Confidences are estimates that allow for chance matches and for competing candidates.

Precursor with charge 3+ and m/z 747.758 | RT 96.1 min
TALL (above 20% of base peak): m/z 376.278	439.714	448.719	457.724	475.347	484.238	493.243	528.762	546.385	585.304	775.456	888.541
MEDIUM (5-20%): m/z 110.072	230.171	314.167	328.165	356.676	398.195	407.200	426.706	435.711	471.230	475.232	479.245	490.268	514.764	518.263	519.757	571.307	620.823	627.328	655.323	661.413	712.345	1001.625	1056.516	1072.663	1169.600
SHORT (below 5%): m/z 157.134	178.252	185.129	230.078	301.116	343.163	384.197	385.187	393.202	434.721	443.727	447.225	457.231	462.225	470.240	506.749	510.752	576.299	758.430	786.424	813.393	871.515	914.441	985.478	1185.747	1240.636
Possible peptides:
#1 [TMT6plex]-C[Carbamidomethyl]GAHGTTAALALLNDAVK[TMT6plex] | 0.99
Molecular formula: C91[13C]8H167N25[15N]2O29S
Backbone bonds with an ion: 16 of 17
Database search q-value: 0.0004
Protein: UPF0210 protein Dhaf_1127 (Dhaf_1127, B8FZW3)
Location: 301-318
Precursor neutral mass: 2240.252 Da
Order not shown by the fragments: C1-G2
Ion assignments: {"528.762": "b9++", "493.243": "b8++", "484.238": "b8-H2O++", "448.719": "b7-H2O++", "376.278": "y1", "775.456": "y5", "546.385": "y3", "585.304": "b10++", "457.724": "b7++", "888.541": "y6", "475.347": "y2", "407.200": "b6++", "620.823": "b11++", "518.263": "b3", "519.757": "b9-H2O++", "661.413": "y4", "230.171": "cleaved tag", "328.165": "b4++", "356.676": "b5++", "655.323": "b4", "1001.625": "y7", "398.195": "b6-H2O++", "1056.516": "b9", "1072.663": "y8", "712.345": "b5", "1169.600": "b10", "627.328": "a4", "110.072": "imm(H)", "490.268": "a3", "985.478": "b8", "758.430": "y5-NH3", "301.116": "NDA internal", "813.393": "b6", "1240.636": "b11", "447.225": "b2", "871.515": "y6-NH3", "230.078": "ND internal", "576.299": "b10-H2O++", "343.163": "LND internal", "185.129": "AL internal", "1185.747": "y9", "157.134": "AL-CO internal", "914.441": "b7"}

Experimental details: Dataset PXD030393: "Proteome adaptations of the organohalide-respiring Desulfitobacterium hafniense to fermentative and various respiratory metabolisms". organism=Desulfitobacterium hafniense DCB-2. Sample conditions: strain: DCB-2; material: cells; extract: OFF-Gel peptide fraction; fraction: 09. Digestion was done with trypsin. Data were collected with HCD fragmentation on Orbitrap Fusion Lumos.